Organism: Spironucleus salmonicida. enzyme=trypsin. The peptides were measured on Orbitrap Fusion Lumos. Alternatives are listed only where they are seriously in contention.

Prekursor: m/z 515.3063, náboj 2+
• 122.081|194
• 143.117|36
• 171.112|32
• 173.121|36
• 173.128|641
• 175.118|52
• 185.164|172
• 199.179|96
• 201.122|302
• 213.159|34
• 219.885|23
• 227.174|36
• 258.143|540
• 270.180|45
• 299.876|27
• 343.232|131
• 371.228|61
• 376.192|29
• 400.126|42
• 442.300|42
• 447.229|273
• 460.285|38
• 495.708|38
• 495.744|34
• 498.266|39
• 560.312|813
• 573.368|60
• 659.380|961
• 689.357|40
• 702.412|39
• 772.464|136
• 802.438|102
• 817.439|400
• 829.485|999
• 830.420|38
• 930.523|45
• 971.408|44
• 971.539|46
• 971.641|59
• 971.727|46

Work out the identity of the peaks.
{"143.117": "internal-LG-CO", "171.112": "internal-LG", "173.128": "a2", "175.118": "y1", "185.164": "internal-LV-CO", "201.122": "b2", "213.159": "internal-LV", "258.143": "b3", "270.180": "internal-GLV", "343.232": "a4", "371.228": "b4", "376.192": "y3", "447.229": "y4", "560.312": "y5", "659.380": "y6", "772.464": "y7", "829.485": "y8"}

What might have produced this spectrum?
SLGLVLANSR (firm)